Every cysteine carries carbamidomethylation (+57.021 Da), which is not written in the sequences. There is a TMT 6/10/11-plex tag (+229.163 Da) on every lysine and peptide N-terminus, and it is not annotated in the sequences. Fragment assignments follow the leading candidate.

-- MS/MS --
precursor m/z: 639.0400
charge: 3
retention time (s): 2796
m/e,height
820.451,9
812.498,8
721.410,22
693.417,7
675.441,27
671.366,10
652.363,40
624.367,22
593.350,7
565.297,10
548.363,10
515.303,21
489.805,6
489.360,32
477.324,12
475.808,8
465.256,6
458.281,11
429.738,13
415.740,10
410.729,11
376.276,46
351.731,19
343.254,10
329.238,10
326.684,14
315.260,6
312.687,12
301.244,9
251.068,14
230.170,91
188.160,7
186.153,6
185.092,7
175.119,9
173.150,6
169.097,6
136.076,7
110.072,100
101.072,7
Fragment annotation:
110.072,imm. H
169.097,internal PA
185.092,internal PS
230.170,tag ion
301.244,a(1)
326.684,b(4)(2+)
329.238,b(1)
376.276,y(1)
410.729,b(6)(2+)
458.281,b(2)
489.360,y(2)
515.303,b(3)
624.367,a(4)
652.363,b(4)
675.441,y(3)
812.498,y(4)
820.451,b(6)
Candidate peptides:
* VEGHPAPSVHWLK (prob. 99%)
Precursor mass error: +5.2 ppm
Source protein: Obscurin (Obscn, A2AAJ9)
Position in protein: 6343-6355
Organism: Mus musculus

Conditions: Source organism: Mus musculus. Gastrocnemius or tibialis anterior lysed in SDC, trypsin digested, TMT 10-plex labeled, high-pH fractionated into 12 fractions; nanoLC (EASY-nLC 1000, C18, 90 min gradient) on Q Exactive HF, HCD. Sample conditions: material: skeletal muscle. Protein digestion was performed with trypsin. Spectrometer: Q Exactive HF.